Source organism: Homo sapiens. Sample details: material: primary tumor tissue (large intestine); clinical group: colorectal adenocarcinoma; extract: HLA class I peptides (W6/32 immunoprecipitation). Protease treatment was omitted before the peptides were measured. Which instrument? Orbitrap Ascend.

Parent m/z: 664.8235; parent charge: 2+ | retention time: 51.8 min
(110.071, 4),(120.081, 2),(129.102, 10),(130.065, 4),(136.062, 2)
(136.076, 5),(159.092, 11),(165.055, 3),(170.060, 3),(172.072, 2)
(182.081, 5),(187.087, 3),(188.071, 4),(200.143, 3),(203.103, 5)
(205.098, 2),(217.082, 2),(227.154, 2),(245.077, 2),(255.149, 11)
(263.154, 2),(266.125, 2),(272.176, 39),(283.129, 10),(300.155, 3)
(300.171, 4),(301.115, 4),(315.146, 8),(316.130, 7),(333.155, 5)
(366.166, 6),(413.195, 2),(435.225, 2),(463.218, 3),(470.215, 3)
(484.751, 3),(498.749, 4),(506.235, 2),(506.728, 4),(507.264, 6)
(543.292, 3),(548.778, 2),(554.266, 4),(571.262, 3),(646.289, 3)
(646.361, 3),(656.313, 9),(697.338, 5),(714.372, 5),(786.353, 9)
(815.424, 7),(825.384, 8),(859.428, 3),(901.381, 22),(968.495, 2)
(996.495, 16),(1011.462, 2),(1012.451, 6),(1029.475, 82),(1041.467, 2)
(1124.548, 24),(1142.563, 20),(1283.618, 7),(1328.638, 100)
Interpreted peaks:
| m/z | ion |
|---|---|
| 205.098 | y1 |
| 333.155 | y2 |
| 470.215 | y3 |
| 571.262 | y4 |
| 786.353 | y6 |
| 901.381 | y7 |
| 1029.475 | y8 |
| 1142.563 | y9 |
| 300.171 | b2 |
| 543.292 | b4 |
| 859.428 | b7 |
| 996.495 | b8 |
| 498.749 | b8++ |
| 1124.548 | b9 |
| 187.087 | y1-H2O |
| 315.146 | y2-H2O |
| 316.130 | y2-NH3 |
| 1011.462 | y8-H2O |
| 1012.451 | y8-NH3 |
| 506.235 | y8-H2O++ |
| 506.728 | y8-NH3++ |
| 554.266 | b9-NH3++ |
| 272.176 | a2 |
| 968.495 | a8 |
| 656.313 | precursor-NH3++ |
| 1328.638 | precursor |
| 266.125 | internal HQ |
| 110.071 | imm. H |
| 159.092 | imm. W |
ID: WIKDSQTHQW
Certainty: very high, 99%
Competing matches: nothing close
Formula: C61H85N17O17; Theoretical neutral mass: 1327.6309 Da; Error: +1.1 ppm; Matched intensity: 73%; Bonds covered: 8 of 9; Protein match: Macrophage-expressed gene 1 protein (MPEG1, Q2M385); Location: 621-630; Organism: Homo sapiens; Observed mass: 1327.632 Da; Residues the ladder does not order: S5-Q6